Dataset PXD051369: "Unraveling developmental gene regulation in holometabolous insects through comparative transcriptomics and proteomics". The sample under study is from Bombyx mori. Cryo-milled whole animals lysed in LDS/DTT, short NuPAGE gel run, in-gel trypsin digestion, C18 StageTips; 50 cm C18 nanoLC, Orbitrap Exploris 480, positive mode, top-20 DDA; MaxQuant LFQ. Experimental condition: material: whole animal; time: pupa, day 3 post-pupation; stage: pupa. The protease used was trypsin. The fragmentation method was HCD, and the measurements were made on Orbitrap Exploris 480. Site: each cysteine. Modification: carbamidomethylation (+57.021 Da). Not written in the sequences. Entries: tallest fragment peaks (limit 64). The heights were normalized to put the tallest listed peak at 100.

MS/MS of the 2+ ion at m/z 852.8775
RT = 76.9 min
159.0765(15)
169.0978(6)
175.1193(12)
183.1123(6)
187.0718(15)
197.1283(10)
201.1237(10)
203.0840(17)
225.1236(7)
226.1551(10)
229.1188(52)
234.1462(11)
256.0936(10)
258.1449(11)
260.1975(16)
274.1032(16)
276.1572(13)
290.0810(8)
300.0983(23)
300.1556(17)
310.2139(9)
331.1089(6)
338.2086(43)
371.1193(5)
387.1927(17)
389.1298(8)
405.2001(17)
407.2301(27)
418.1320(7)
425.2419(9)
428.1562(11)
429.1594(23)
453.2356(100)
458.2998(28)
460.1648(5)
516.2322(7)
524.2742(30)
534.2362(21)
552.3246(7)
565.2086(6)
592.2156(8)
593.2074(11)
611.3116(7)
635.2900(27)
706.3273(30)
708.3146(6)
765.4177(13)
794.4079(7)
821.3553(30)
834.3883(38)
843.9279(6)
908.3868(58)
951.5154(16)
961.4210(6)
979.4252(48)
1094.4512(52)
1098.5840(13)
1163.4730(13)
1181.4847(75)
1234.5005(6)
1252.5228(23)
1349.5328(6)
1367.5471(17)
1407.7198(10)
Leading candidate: [-17.0265]-QLLDASDASDATEEEK
Conf.: 99%
Modified residues: cyclisation to pyroglutamate on the N-terminus
Formula: C69H109N17O33
Calculated monoisotopic mass: 1703.7374 Da
Bonds covered: 12 of 15
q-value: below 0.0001
Matched peaks: y(2)+ +EK at 276.1572; y(3)+ +E at 405.2001; y(5)+ +TE at 635.2900; y(6)+ +A at 706.3273; y(7)+ +D at 821.3553; y(8)+ +S at 908.3868; y(9)+ +A at 979.4252; y(10)+ +D at 1094.4512; y(11)+ +S at 1181.4847; y(12)+ +A at 1252.5228; y(13)+ +D at 1367.5471; b(2)+ +[-17.0265]-QL at 225.1236; b(3)+ +L at 338.2086; b(4)+ +D at 453.2356; b(5)+ +A at 524.2742; b(6)+ +S at 611.3116; y(2)-H2O+ at 258.1449; y(3)-H2O+ at 387.1927; y(4)-H2O+ at 516.2322; y(9)-H2O+ at 961.4210; y(11)-H2O+ at 1163.4730; y(12)-H2O+ at 1234.5005; y(13)-H2O+ at 1349.5328; a(2)+ at 197.1283; a(3)+ at 310.2139; a(4)+ at 425.2419; int(AS) at 159.0765; int(DA) at 187.0718; int(LD-CO) at 201.1237; int(LD) at 229.1188; int(DAS-H2O) at 256.0936; int(DAS) at 274.1032; int(LDA) at 300.1556; int(DASD) at 389.1298
Looks chimeric with: STCEQFSVSGYPTLK/2 at m/z 852.40, with y(2)+ at 260.1975; y(4)+ at 458.2998; y(7)+ at 765.4177; y(9)+ at 951.5154; y(10)+ at 1098.5840